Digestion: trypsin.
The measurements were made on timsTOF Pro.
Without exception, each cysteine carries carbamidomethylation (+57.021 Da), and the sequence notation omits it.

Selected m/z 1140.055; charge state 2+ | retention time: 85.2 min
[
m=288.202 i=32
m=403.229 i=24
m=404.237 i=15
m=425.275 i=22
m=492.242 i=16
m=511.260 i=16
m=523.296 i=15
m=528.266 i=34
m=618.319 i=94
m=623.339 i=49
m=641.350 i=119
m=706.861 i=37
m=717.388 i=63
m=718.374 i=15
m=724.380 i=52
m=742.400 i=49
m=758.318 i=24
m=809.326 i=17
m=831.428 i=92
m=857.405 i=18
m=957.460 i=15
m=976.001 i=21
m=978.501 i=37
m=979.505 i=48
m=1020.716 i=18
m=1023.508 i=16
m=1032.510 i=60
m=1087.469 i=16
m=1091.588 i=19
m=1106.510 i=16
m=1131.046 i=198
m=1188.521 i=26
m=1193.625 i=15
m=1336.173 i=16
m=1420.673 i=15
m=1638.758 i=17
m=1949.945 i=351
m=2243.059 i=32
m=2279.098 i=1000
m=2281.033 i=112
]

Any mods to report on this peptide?
No modification to report.

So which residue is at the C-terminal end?
Arginine (R).

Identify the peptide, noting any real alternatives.
TDLPTLTDDDTLFNVNTDIR - 99%

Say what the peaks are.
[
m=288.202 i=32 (y2)
m=403.229 i=24 (y3)
m=404.237 i=15 (n/a)
m=425.275 i=22 (internal-LPTL)
m=492.242 i=16 (n/a)
m=511.260 i=16 (n/a)
m=523.296 i=15 (n/a)
m=528.266 i=34 (b5)
m=618.319 i=94 (y5)
m=623.339 i=49 (b6-H2O)
m=641.350 i=119 (b6)
m=706.861 i=37 (n/a)
m=717.388 i=63 (y6)
m=718.374 i=15 (n/a)
m=724.380 i=52 (b7-H2O)
m=742.400 i=49 (b7)
m=758.318 i=24 (n/a)
m=809.326 i=17 (n/a)
m=831.428 i=92 (y7)
m=857.405 i=18 (n/a)
m=957.460 i=15 (n/a)
m=976.001 i=21 (n/a)
m=978.501 i=37 (y8)
m=979.505 i=48 (n/a)
m=1020.716 i=18 (n/a)
m=1023.508 i=16 (y18-NH3(2+))
m=1032.510 i=60 (n/a)
m=1087.469 i=16 (b10)
m=1091.588 i=19 (y9)
m=1106.510 i=16 (n/a)
m=1131.046 i=198 (parent-H2O(2+))
m=1188.521 i=26 (b11)
m=1193.625 i=15 (n/a)
m=1336.173 i=16 (n/a)
m=1420.673 i=15 (n/a)
m=1638.758 i=17 (y14)
m=1949.945 i=351 (y17)
m=2243.059 i=32 (n/a)
m=2279.098 i=1000 (parent)
m=2281.033 i=112 (n/a)
]

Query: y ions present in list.
y2, y3, y5, y6, y7, y8, y9, y14 and y17.

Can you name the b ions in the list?
b5, b6, b7, b10 and b11.

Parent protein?
FAM20C golgi associated secretory pathway kinase a (A0A8K9UC15, Oncorhynchus mykiss), residues 154 to 173; the same sequence is also encoded elsewhere (other genes: 7).

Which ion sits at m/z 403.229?
mz=403.229; ion=y3; description=the last 3 residues (DIR), charge 1+